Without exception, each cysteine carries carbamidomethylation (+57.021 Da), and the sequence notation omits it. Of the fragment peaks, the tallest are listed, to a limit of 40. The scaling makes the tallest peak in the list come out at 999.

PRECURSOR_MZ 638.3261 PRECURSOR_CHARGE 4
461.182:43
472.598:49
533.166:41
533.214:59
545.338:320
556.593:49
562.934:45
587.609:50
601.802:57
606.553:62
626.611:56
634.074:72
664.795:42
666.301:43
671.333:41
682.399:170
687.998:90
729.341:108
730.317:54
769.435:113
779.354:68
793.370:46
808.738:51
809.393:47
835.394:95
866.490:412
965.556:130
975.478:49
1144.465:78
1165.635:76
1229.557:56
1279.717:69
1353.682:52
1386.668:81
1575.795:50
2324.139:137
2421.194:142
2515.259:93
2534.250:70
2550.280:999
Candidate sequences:
1. KPVDEYKDCHLAQ(+0.98)VPSHTVVAR	moderate
Precursor neutral mass: 2549.275 Da
Fragment assignments:
  2550.280 precursor
  866.490 y8
  545.338 y5
  682.399 y6
  965.556 y9
  769.435 y7
  1165.635 y11
  634.074 precursor-NH3^4
  1575.795 y14
  975.478 b8
  472.598 y13^3
  793.370 b13^2

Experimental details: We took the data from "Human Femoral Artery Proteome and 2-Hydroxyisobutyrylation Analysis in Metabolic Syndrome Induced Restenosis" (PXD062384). The sample under study is from Homo sapiens. The digestion used trypsin. MS used: timsTOF Pro. Fragment peaks have been charge-reduced to 1+ wherever their charge could be determined.